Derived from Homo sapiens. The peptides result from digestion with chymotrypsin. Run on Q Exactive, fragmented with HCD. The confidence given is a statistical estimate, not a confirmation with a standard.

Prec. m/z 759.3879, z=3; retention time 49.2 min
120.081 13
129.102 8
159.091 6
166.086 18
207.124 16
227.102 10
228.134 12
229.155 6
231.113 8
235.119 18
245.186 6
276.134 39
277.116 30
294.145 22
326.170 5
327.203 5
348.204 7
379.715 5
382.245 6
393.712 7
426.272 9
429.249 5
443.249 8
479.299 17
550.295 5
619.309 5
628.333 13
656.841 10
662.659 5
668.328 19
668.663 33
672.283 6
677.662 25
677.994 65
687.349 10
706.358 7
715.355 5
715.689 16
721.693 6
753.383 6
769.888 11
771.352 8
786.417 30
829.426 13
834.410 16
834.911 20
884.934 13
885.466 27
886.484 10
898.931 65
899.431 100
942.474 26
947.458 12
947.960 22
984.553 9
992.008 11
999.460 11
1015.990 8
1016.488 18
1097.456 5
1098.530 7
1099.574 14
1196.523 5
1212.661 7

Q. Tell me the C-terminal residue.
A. Phenylalanine [F].

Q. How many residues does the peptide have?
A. Length: 20 residues.

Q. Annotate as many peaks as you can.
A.
276.134 y2-H2O
786.417 b7
277.116 y2-NH3
942.474 b17^2
294.145 y2
166.086 y1
1099.574 b10
120.081 Imm-F
829.426 b15^2
992.008 b18^2
687.349 b6
984.553 b9
426.272 b4
443.249 b8^2
393.712 b7^2
1212.661 b11
753.383 parent-H2O^3
326.170 internal PEV
327.203 b3
550.295 b10^2
619.309 y5

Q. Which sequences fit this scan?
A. TPKVTC(cam)VVVDISKDDPEVQF
Confidence in the match: 0.99
Other candidates: nothing close

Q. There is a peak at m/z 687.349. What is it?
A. The peak at m/z 687.349 comes from b6, that is, the first 6 residues (TPKVTC), charge 1+.